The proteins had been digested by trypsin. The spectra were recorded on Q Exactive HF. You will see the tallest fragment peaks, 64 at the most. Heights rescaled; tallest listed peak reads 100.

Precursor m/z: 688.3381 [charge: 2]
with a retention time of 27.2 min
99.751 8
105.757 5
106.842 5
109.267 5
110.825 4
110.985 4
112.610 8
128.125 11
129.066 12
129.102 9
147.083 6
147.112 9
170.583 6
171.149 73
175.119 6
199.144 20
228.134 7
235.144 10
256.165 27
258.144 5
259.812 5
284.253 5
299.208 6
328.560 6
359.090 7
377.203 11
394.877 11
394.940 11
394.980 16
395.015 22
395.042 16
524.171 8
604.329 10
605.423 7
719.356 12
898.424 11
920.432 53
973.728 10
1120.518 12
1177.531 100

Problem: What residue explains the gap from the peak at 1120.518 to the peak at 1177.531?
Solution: The gap comes to 57.013. The residue that fits is glycine (G), residue mass 57.021.

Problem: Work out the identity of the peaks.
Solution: y11 = 1177.531; a2 = 171.149; y8 = 920.432; b3 = 256.165; b2 = 199.144; y6 = 719.356; y10 = 1120.518; GA internal = 129.066; y3 = 377.203; y5 = 604.329; y1-H2O = 129.102; y1 = 147.112; NL internal = 228.134; y2-H2O = 258.144

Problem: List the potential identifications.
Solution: VVGAESNDNLTEK (prob. 0.99)

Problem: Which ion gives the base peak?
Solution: The peak at m/z 1177.531 comes from y11, that is, the last 11 residues (GAESNDNLTEK), charge 1+.

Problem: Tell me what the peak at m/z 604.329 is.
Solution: mz=604.329; ion=y5; description=the last 5 residues (NLTEK), charge 1+

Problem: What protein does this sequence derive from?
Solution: Pre-mRNA processing protein prp39-related (A0A3Q0KT32), residues 552 to 564.